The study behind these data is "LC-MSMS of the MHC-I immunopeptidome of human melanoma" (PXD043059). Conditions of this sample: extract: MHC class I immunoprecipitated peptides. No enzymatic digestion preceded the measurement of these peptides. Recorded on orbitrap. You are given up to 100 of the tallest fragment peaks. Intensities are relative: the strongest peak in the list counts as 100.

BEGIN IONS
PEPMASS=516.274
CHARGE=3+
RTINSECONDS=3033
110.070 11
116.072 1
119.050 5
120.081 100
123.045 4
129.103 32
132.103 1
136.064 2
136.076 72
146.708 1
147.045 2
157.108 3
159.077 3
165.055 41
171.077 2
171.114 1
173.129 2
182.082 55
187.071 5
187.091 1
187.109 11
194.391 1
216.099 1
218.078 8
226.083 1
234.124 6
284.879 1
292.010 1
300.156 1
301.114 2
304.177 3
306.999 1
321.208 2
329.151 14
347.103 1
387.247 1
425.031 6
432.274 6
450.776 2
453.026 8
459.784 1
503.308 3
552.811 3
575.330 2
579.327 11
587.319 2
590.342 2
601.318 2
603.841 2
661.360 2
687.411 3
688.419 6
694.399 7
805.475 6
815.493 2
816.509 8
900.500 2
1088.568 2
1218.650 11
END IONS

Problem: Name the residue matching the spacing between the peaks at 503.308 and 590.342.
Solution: The gap comes to 87.034. The residue that fits is serine (S), residue mass 87.032.

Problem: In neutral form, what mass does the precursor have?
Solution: Subtract 1.00728 from the m/z and multiply the result by 3: 1545.800 Da.

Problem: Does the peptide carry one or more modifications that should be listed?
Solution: No modifications to list.

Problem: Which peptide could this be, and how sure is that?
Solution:
#1 RFKASSKLGENFY | 99%

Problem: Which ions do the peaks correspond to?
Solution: 182.082 -> y1 +Y; 329.151 -> y2 +F; 304.177 -> b2 +RF; 432.274 -> b3 +K; 503.308 -> b4 +A; 590.342 -> b5 +S; 805.475 -> b7 +SK; 459.784 -> b8^2+ +L; 552.811 -> b10^2+ +GE; 1218.650 -> b11 +N; 450.776 -> b8-H2O^2+; 601.318 -> b11-NH3^2+; 159.077 -> int. AS; 171.114 -> int. LG; 187.071 -> int. GE; 300.156 -> int. LGE; 301.114 -> int. GEN; 120.081 -> imm. F; 136.076 -> imm. Y

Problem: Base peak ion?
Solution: m/z 120.081 is due to imm. F, that is, the immonium ion of phenylalanine.

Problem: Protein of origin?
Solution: tRNA N(3)-cytidine methyltransferase METTL6 (METTL6, Q8TCB7), residues 199 to 211.